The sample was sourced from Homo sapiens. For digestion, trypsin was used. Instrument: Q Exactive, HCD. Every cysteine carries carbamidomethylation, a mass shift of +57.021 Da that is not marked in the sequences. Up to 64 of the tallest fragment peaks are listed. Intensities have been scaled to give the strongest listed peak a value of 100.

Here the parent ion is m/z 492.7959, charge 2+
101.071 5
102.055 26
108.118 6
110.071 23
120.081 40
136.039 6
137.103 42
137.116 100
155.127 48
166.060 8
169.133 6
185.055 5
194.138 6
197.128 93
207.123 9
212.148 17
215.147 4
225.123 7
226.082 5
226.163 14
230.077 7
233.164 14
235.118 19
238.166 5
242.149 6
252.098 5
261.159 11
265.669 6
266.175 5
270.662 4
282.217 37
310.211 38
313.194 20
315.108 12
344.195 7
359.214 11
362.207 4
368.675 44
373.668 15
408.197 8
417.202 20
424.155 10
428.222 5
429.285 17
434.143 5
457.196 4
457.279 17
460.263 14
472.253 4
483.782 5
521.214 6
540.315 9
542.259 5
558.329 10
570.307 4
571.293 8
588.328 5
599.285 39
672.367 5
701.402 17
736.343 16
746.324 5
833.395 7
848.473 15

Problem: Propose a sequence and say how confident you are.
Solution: K(+8.01)FIQTFGK(+8.01)
Assignment confidence: near certain

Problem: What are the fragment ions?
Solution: 101.071 -> immonium Q, 120.081 -> immonium F, 137.116 -> y1-H2O, 155.127 -> y1, 194.138 -> y2-H2O, 212.148 -> y2, 266.175 -> b2-H2O, 359.214 -> y3, 460.263 -> y4, 570.307 -> y5-H2O, 571.293 -> y5-NH3, 701.402 -> y6, 848.473 -> y7